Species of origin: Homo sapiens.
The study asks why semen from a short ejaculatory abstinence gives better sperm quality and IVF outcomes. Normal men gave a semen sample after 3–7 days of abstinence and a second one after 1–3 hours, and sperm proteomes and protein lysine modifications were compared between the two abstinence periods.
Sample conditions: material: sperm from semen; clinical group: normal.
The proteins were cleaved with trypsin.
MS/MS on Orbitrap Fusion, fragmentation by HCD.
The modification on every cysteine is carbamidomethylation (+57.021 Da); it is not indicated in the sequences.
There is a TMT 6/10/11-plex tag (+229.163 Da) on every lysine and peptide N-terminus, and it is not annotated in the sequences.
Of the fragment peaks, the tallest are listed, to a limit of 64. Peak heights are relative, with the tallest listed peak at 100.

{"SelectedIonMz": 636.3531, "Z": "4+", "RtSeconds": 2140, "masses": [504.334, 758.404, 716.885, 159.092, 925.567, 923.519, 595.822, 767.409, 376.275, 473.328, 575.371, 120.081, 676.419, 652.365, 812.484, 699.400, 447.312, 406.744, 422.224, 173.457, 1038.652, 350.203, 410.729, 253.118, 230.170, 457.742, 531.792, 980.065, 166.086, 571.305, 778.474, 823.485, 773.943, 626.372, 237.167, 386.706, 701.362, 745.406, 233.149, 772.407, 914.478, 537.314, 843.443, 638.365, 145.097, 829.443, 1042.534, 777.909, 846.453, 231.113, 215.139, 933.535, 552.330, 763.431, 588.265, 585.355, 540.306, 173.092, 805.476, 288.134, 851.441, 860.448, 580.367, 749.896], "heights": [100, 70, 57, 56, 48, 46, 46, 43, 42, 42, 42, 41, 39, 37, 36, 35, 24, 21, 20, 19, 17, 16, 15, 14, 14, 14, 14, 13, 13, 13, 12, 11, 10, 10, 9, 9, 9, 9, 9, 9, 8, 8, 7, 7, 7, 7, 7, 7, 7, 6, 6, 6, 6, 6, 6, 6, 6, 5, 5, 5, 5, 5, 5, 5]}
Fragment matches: imm. F at 120.081; int. TA-CO at 145.097; imm. W at 159.092; int. TA at 173.092; intact tag at 230.170; int. TW at 288.134; y1 at 376.275; b6²⁺ at 410.729; y2 at 447.312; y3 at 504.334; b8²⁺ at 531.792; y4 at 575.371; b9²⁺ at 595.822; b4 at 626.372; b10²⁺ at 652.365; y5 at 676.419; b11²⁺ at 716.885; b12-H2O²⁺ at 758.404; b5 at 763.431; b12²⁺ at 767.409; y6-H2O at 805.476; y6 at 823.485; b13-H2O²⁺ at 851.441; b13²⁺ at 860.448; b7 at 933.535
Top candidate: APIDHGLEQLETWFTAGAK 0.90
Mods: only the fixed ones | Formula: C111[13C]8H182N26[15N]2O33 | Calculated mass: 2541.3633 Da | Mass error: +7.8 ppm | Intensity explained: 56% | Bonds covered: 15 of 18 | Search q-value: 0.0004 | From protein: Signal transducer and activator of transcription 2 (STAT2, P52630) | Residues: 249-267 | Stretches of unproven order: A1-D4